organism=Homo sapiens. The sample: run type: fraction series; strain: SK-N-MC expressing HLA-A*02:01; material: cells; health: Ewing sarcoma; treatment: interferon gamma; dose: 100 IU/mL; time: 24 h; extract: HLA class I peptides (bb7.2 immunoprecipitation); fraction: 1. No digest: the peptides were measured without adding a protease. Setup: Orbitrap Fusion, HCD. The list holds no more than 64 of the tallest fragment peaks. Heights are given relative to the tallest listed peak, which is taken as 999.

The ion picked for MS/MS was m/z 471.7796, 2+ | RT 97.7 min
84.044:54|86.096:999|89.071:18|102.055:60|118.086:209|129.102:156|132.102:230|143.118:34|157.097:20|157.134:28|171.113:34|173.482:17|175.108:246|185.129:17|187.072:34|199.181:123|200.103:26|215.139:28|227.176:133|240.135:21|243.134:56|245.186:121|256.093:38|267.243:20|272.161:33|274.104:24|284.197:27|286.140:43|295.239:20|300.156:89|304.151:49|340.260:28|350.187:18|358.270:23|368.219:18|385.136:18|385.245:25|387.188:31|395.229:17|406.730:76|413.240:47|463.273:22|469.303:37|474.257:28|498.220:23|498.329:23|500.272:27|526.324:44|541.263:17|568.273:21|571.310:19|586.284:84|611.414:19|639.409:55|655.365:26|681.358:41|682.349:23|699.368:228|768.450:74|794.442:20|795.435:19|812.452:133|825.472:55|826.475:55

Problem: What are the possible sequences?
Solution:
* LLLEGLEGV	very strong, 99%

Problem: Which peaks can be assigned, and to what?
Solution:
- imm. E-H2O, 84.044
- imm. L/I, 86.096
- imm. E, 102.055
- y1+, 118.086
- int. GL-CO, 143.118
- y2-H2O+, 157.097
- int. GL, 171.113
- y2+, 175.108
- int. EG, 187.072
- a2+, 199.181
- int. LE-CO, 215.139
- b2+, 227.176
- int. LE, 243.134
- y3-H2O+, 286.140
- int. LEG, 300.156
- y3+, 304.151
- b3+, 340.260
- int. LLEG, 413.240
- b4+, 469.303
- y5+, 474.257
- a5+, 498.329
- b5+, 526.324
- a6+, 611.414
- b6+, 639.409
- b7+, 768.450
- b8+, 825.472
- b8+ 13C, 826.475

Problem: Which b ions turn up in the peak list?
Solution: b2, b3, b4, b5, b6, b7 and b8.

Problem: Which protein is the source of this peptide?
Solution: Gasdermin-D (GSDMD, P57764), residues 311 to 319.

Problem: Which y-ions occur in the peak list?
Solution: y1, y2, y3 and y5.

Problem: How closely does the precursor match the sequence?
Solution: The expected m/z is 471.7790, making the error +1.4 ppm.